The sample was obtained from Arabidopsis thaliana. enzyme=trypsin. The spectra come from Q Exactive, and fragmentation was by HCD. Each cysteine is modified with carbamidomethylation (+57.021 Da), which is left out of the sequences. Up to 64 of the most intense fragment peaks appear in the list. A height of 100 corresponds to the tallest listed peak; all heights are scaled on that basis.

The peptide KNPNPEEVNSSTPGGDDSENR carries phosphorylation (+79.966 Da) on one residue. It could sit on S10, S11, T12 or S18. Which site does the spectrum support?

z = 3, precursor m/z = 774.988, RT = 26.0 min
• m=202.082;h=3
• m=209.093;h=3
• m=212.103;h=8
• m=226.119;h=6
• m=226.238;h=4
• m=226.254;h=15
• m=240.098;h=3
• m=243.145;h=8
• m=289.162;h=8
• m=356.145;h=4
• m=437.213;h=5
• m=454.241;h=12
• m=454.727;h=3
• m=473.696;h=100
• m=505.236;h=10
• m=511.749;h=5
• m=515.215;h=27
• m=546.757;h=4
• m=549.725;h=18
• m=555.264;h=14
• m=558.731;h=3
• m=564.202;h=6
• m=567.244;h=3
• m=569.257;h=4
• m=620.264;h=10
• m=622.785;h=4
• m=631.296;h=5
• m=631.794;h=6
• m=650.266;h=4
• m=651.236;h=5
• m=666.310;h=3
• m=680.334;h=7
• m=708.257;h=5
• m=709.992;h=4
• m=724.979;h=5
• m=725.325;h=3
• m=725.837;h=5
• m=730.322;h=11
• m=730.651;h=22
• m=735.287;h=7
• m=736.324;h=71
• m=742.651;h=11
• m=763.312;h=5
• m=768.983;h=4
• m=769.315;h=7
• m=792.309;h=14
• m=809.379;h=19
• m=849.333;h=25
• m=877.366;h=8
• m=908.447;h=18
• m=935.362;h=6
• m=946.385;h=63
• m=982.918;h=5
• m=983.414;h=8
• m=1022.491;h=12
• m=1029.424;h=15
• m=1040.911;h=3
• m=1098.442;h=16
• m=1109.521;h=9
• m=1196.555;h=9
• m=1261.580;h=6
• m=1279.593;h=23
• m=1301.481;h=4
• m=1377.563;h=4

Modification at T12 explains y10 2+ at 564.202 and b11 at 1196.555; modification at S11 does not. The assignment to T12 agrees with b10 2+ at 555.264, b10 at 1109.521 and b11 at 1196.555, while the assignment to S10 does not. The ions y9 2+ at 473.696, y8 at 849.333 and y9 at 946.385 fit T12 and not S18. Site: T12. Peptide: KNPNPEEVNSST(ph)PGGDDSENR.

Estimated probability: 99%
What each peak is: internal NS = 202.082, internal NP = 212.103, b2-NH3 = 226.119, b2 = 243.145, y2 = 289.162, internal PEE = 356.145, b4-NH3 = 437.213, b4 = 454.241, b8 2+ = 454.727, y9 2+ = 473.696, y4 = 505.236, b9 2+ = 511.749, y10-H3PO4 2+ = 515.215, b10-NH3 2+ = 546.757, b10 2+ = 555.264, y11-H3PO4 2+ = 558.731, y10 2+ = 564.202, internal PNPEE = 567.244, internal PEEVN = 569.257, y5 = 620.264, y12 2+ = 651.236, internal PNPEEV = 666.310, b6 = 680.334, y13 2+ = 708.257, y6 = 735.287, parent-H2O 3+ = 768.983, parent-NH3 3+ = 769.315, y7 = 792.309, b7 = 809.379, y8 = 849.333, b8 = 908.447, y17 2+ = 935.362, y9 = 946.385, b9 = 1022.491, y10-H3PO4 = 1029.424, y19 2+ = 1040.911, b10 = 1109.521, b11 = 1196.555, b12-H3PO4 = 1279.593, b12 = 1377.563